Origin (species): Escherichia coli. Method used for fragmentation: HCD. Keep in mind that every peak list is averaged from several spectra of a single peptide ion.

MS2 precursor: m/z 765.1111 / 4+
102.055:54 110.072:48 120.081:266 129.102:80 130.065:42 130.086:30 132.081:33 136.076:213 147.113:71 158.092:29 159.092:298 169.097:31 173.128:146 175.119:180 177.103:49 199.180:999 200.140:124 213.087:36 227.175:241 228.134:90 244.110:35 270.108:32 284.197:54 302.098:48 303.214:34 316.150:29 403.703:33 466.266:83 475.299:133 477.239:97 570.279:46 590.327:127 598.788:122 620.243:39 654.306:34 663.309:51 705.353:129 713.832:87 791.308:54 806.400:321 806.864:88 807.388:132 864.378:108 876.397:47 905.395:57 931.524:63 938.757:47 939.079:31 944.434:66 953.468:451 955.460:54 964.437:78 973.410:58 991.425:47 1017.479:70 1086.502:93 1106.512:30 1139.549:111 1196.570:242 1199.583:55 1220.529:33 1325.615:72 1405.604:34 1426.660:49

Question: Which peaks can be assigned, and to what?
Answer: y1 +R (175.119); y2 +K (303.214); y4 +TA (475.299); y5 +D (590.327); y6 +D (705.353); y7 +T (806.400); y7(2+) (403.703); y8 +F (953.468); y8(2+) (477.239); y9 +W (1139.549); y9(2+) (570.279); y10 +G (1196.570); y10(2+) (598.788); y11 +E (1325.615); y11(2+) (663.309); y12 +T (1426.660); y12(2+) (713.832); y14(2+) +GE (806.864); y15(2+) +D (864.378); y17(2+) +SI (964.437); y20(2+) +NGI (1106.512); y23(3+) +YDH (876.397); b2 +LI (227.175); b3 +G (284.197); b9 (1017.479); y1-NH3 (158.092); y11-H2O(2+) (654.306); b11-H2O (1199.583); b15-H2O(2+) (807.388); a2 (199.180); AK internal (200.140); GW internal (244.110); DGE internal (302.098); SID internal (316.150); imm E (102.055); imm H (110.072); imm F (120.081); imm Y (136.076); imm W (159.092)

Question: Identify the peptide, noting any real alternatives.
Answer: LIGFYDHNGISIDGETEGWFTDDTAKR
Confidence: near certain